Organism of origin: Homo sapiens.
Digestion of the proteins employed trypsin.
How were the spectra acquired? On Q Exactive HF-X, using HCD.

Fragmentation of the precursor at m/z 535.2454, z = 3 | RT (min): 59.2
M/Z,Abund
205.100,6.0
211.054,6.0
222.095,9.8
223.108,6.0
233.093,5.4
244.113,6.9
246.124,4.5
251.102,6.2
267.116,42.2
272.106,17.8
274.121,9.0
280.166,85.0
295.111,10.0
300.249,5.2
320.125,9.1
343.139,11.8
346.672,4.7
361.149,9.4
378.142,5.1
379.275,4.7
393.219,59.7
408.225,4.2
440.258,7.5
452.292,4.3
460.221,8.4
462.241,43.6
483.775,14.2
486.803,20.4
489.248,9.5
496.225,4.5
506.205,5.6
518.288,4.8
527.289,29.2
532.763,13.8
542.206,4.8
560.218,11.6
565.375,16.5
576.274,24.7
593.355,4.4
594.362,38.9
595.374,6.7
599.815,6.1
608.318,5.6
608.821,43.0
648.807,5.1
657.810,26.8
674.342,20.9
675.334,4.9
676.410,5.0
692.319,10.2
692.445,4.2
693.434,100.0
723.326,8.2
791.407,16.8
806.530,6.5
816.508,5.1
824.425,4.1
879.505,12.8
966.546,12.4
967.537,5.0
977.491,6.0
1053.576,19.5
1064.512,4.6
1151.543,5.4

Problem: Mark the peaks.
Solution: 393.219 y3 | 560.218 y4 | 346.672 y5++ | 791.407 y6 | 977.491 y7 | 489.248 y7++ | 1064.512 y8 | 532.763 y8++ | 1151.543 y9 | 576.274 y9++ | 657.810 y10++ | 723.326 y11++ | 462.241 y4-H3PO4 | 542.206 y4-H2O | 594.362 y5-H3PO4 | 693.434 y6-H3PO4 | 879.505 y7-H3PO4 | 440.258 y7-H3PO4++ | 966.546 y8-H3PO4 | 483.775 y8-H3PO4++ | 1053.576 y9-H3PO4 | 527.289 y9-H3PO4++ | 608.821 y10-H3PO4++ | 648.807 y10-H2O++ | 674.342 y11-H3PO4++ | 272.106 b3-H2O | 205.100 int(TM-CO) | 223.108 int(YS-CO) | 233.093 int(TM) | 246.124 int(SW-CO) | 251.102 int(YS) | 267.116 int(MY-CO) | 274.121 int(SW) | 295.111 int(MY) | 343.139 int(SSW-H2O) | 361.149 int(SSW) | 460.221 int(SSWV)

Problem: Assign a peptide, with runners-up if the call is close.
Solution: GTMYSSWVK(+4)S(ph)PDR(+6)
How sure: 99%

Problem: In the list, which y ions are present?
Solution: y3, y4, y5, y6, y7, y8, y9, y10 and y11.

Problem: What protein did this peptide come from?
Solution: Inactive histone-lysine N-methyltransferase 2E (KMT2E, Q8IZD2), residues 1061 to 1073.

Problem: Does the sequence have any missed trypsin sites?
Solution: Missed sites: 0.

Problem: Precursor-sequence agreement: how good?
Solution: Since the calculated m/z is 535.2455, the error works out to -0.2 ppm.